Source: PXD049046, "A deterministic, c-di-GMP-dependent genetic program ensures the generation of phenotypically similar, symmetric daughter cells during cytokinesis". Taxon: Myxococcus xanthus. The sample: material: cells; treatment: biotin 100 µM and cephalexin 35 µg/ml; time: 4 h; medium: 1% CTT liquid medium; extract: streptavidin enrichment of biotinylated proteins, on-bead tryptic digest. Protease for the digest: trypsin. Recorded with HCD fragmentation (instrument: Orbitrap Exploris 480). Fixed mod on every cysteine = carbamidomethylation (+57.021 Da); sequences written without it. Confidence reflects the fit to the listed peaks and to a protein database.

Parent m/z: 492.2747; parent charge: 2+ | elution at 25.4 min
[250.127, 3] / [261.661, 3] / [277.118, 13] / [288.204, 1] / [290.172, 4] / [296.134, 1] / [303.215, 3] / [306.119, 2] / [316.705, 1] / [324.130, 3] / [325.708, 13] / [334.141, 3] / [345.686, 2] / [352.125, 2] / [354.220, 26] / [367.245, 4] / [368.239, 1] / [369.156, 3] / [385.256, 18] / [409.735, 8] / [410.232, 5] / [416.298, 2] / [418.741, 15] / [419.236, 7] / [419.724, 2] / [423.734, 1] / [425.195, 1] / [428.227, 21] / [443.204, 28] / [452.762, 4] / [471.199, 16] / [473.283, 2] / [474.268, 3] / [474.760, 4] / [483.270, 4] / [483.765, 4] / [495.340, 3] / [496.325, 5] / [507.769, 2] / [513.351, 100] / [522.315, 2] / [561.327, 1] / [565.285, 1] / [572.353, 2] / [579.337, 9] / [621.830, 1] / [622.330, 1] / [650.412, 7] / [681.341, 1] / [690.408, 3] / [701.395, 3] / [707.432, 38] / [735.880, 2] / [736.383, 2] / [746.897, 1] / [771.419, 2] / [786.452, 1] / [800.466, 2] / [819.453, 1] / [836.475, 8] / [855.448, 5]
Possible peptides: {"FEGHPLRK": "very high, 99%"}
Chemical formula: C45H70N14O11; Precursor mass error: -0.0 ppm; Cleavages seen: 6 of 7; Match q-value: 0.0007; Taxon: Myxococcus xanthus; Termini: one end was not made by the enzyme; Stretches of unproven order: R7-K8
Assignments:
* 513.35 = y4
* 707.43 = y6
* 443.20 = a4
* 354.22 = y6^2
* 471.20 = b4
* 418.74 = y7^2
* 277.12 = b2
* 325.71 = y5^2
* 409.74 = y7-H2O^2
* 836.48 = y7
* 650.41 = y5
* 496.33 = y4-NH3
* 410.23 = y7-NH3^2
* 483.77 = precursor-NH3^2
* 367.25 = internal PLR
* 483.27 = precursor-H2O^2
* 324.13 = internal EGH
* 334.14 = b3
* 303.22 = y2
* 690.41 = y6-NH3
* 495.34 = y4-H2O
* 306.12 = internal EGH-H2O
* 416.30 = y3
* 819.45 = y7-NH3
* 681.34 = b6